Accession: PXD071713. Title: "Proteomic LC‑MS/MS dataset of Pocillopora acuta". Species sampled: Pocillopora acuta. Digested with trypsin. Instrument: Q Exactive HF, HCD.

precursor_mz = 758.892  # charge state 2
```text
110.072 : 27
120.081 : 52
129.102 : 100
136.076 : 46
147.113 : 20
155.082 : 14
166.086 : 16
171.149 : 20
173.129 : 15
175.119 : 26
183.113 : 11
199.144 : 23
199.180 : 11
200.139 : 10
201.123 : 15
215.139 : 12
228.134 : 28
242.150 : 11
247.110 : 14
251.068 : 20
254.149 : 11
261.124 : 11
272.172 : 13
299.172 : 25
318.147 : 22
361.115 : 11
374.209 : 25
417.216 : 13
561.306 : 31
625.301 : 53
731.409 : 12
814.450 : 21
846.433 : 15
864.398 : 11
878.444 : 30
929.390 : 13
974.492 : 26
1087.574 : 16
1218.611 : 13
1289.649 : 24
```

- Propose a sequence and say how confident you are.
  VQAMIQDIVEQSR
How sure: 0.99

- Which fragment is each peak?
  [(228.134, "b2"), (974.492, "y8"), (175.119, "y1"), (299.172, "b3"), (1289.649, "y11"), (1087.574, "y9"), (846.433, "y7"), (1218.611, "y10"), (731.409, "y6"), (200.139, "a2")]

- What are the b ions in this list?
  b2 and b3.